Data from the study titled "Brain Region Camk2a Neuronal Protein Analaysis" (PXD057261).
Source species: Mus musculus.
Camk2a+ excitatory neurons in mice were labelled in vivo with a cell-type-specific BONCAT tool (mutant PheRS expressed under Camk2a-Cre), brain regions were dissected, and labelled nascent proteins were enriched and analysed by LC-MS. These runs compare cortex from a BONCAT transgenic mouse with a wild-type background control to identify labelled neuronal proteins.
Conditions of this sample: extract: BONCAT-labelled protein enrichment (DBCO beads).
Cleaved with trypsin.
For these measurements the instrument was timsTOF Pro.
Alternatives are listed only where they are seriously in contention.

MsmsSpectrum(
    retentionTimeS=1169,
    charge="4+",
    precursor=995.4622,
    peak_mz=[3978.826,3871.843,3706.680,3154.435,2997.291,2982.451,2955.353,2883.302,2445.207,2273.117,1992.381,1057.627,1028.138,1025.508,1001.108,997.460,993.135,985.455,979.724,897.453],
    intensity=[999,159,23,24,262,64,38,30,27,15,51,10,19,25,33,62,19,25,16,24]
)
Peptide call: IRDEDKESTFGYVHGVSGPVVTAC[Carbamidomethyl]DM[Dioxidation]AGAAM[Oxidation]YELVR
Chance of being right: 0.35
Peak annotations: prec+ 3978.826, b_26+ 2883.302, b_23+ 2445.207, y_9+ 1025.508, b_27+++ 985.455, y_7+ 897.453, b_29+++ 1028.138, b_21+ 2273.117